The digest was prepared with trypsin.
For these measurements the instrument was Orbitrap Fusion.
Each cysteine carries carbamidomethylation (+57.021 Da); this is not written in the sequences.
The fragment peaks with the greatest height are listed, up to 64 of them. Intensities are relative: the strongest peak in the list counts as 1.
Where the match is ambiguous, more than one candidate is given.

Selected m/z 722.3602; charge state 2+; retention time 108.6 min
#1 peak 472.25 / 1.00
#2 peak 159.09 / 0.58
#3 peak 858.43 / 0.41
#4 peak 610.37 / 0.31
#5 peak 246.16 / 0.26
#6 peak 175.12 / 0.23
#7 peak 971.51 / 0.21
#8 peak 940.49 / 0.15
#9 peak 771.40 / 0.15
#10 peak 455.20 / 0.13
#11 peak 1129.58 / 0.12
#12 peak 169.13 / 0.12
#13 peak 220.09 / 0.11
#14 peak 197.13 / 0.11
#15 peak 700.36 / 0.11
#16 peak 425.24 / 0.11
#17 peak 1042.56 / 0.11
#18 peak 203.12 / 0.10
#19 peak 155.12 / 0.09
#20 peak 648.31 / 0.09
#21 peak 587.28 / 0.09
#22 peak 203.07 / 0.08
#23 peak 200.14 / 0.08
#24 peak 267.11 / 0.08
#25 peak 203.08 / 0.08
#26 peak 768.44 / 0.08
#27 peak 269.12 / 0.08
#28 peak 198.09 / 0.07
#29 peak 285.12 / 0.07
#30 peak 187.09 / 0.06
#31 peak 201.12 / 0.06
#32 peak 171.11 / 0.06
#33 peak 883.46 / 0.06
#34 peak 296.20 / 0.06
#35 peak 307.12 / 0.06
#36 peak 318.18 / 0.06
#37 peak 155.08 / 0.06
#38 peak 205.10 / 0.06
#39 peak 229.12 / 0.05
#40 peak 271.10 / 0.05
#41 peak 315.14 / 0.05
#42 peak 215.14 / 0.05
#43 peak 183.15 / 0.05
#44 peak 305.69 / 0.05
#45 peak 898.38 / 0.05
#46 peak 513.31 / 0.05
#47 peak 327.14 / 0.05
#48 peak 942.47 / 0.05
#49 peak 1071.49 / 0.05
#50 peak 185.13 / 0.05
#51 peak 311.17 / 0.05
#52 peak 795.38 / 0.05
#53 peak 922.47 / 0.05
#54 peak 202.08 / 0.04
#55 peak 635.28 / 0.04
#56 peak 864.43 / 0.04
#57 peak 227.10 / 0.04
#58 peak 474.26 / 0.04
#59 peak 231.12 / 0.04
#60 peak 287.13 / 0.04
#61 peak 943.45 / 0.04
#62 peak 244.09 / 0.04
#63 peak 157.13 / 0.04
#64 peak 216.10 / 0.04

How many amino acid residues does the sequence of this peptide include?
A total of 14 residues.

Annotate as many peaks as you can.
175.12 is y1, 246.16 is y2, 472.25 is y4, 587.28 is y5, 700.36 is y6, 771.40 is y7, 858.43 is y8, 971.51 is y9, 1042.56 is y10, 1129.58 is y11, 315.14 is b3, 455.20 is b5-H2O, 157.13 is internal AI-CO, 185.13 is internal AI, 201.12 is internal IS, 227.10 is internal PE, 229.12 is internal LD, 159.09 is W immonium

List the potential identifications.
GAWSAISALDPEAR
Reliability: 90%

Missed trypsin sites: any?
No missed cleavages.

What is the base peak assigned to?
m/z 472.25 represents y4, namely the last 4 residues (PEAR), charge 1+.

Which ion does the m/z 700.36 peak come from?
Identity of m/z 700.36: y6 - the last 6 residues (LDPEAR), charge 1+.

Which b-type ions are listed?
b3.